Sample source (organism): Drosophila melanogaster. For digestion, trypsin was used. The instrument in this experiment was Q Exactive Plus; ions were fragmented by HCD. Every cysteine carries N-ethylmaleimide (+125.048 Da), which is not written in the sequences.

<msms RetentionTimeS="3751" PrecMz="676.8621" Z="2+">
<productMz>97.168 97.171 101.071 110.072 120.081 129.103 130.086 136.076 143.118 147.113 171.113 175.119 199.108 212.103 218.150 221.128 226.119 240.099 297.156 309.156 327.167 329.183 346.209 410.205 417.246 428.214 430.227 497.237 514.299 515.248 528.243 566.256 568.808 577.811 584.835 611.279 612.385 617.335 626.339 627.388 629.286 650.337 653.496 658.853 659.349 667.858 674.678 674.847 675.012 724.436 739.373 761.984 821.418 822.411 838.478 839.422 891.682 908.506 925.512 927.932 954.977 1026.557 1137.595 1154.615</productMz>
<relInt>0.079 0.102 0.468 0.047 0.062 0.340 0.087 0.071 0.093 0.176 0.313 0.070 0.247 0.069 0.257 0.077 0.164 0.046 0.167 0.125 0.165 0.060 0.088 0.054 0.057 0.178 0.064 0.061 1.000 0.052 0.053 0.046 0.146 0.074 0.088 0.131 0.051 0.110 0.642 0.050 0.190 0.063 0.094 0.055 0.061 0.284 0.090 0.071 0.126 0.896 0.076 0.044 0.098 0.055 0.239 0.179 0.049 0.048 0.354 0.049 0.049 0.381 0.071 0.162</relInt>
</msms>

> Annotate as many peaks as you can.
147.113: y1 +K, 218.150: y2 +A, 346.209: y3 +Q, 417.246: y4 +A, 514.299: y5 +P, 627.388: y6 +L, 724.436: y7 +P, 838.478: y8 +N, 925.512: y9 +S, 1026.557: y10 +T, 1154.615: y11 +Q, 577.811: y11^2, 626.339: y12^2 +P, 199.108: b2 +TP, 327.167: b3 +Q, 428.214: b4 +T, 515.248: b5 +S, 629.286: b6 +N, 839.422: b8 +PL, 129.103: y1-H2O, 130.086: y1-NH3, 329.183: y3-NH3, 1137.595: y11-NH3, 568.808: y11-H2O^2, 617.335: y12-H2O^2, 309.156: b3-H2O, 410.205: b4-H2O, 497.237: b5-H2O, 611.279: b6-H2O, 821.418: b8-H2O, 171.113: a2, 667.858: precursor-H2O^2, 212.103: int(NP), 226.119: int(PQ), 297.156: int(PAQ), 528.243: int(PQTSN), 101.071: imm Q

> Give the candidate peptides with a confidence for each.
TPQTSNPLPAQAK [firm]

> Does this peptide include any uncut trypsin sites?
No missed cleavages.

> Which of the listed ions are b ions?
b2, b3, b4, b5, b6 and b8.